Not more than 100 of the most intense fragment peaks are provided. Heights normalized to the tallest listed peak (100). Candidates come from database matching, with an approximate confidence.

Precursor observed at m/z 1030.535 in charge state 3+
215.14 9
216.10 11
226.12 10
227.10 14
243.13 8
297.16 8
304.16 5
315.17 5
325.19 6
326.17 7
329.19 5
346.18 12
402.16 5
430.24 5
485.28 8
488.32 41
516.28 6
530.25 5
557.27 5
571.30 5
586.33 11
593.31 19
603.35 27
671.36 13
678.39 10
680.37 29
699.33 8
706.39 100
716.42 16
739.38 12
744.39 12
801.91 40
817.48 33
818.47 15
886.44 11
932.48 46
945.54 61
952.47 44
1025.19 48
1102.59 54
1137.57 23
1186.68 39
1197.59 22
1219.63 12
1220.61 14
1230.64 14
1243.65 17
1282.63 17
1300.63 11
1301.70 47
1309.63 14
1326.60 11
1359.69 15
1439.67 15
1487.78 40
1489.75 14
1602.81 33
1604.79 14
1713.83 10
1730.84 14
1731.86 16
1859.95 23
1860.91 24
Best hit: RTATYLPEVAKEQDWDQIQTIDSLLR, probability 99%
Modified residues: none
Elemental formula: C136H217N37O45
Calculated monoisotopic mass: 3088.5829 Da
Explained intensity: 66%
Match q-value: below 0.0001
Protein match: AMMECR1-like protein (Ammecr1l, Q8JZZ6)
Residues: 229-254
Taxon: Mus musculus
Measured neutral mass: 3088.583 Da
Residues whose order the peaks leave open: R1-A3, P7-E8, K11-E12, Q17-I18, S23-R26
Annotation: b6 = 706.39 | y8 = 945.54 | b10 = 1102.59 | y11 = 1301.70 | b8 = 932.48 | b16++ = 952.47 | y4 = 488.32 | b13 = 1487.78 | b14++ = 801.91 | y10 = 1186.68 | y7 = 817.48 | b14 = 1602.81 | b12++ = 680.37 | y5 = 603.35 | b5 = 593.31 | y6 = 716.42 | y14 13C = 1731.86 | y14 = 1730.84 | internal PE = 227.10 | b12-H2O++ = 671.36 | b13++ = 744.39 | y5-NH3 = 586.33 | b15-NH3++ = 886.44 | a6 = 678.39 | y14-NH3 = 1713.83 | internal TI = 215.14 | b5++ = 297.16 | internal PEV = 326.17 | b9++ = 516.28 | b3 = 329.19 | b4 = 430.24

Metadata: The sample comes from Mus musculus. The enzyme used for digestion was trypsin. Run on Q Exactive HF-X, fragmented with HCD.